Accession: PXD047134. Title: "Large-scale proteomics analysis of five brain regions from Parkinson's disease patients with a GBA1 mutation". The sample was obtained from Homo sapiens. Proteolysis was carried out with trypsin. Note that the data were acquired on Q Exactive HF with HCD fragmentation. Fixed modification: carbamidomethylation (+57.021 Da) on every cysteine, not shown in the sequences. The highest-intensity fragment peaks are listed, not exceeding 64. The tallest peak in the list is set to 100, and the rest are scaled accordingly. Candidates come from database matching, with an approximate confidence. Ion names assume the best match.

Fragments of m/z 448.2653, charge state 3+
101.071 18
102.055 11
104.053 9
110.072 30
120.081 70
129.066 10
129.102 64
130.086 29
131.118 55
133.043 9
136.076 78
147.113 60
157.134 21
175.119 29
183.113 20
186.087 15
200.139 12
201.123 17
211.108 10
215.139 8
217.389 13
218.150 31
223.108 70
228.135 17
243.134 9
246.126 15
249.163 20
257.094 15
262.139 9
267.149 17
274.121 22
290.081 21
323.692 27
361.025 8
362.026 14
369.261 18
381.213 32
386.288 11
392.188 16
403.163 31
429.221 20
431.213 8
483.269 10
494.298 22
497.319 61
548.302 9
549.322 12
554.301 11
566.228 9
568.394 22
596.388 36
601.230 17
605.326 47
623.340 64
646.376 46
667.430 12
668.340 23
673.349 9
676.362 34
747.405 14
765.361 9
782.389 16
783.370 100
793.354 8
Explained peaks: y_1 +K (147.113); y_5 (548.302); y_6 +G (605.326); y_7 +A (676.362); y_8 +A (747.405); b_3 +RVI (369.261); b_4 +Q (497.319); b_4++ (249.163); b_5 +V (596.388); b_6 +A (667.430); y_1-H2O (129.102); y_1-NH3 (130.086); b_2-NH3++ (120.081); a_5 (568.394); immonium Q (101.071)
Likeliest peptide: RVIQVAAGSSNLK
Assignment confidence: 99%
PTMs: none
Molecular formula: C57H103N19O18
Monoisotopic mass: 1341.7728 Da
Bonds covered: 7 of 12
Observed mass: 1341.774 Da
Cleavage: one end was not made by the enzyme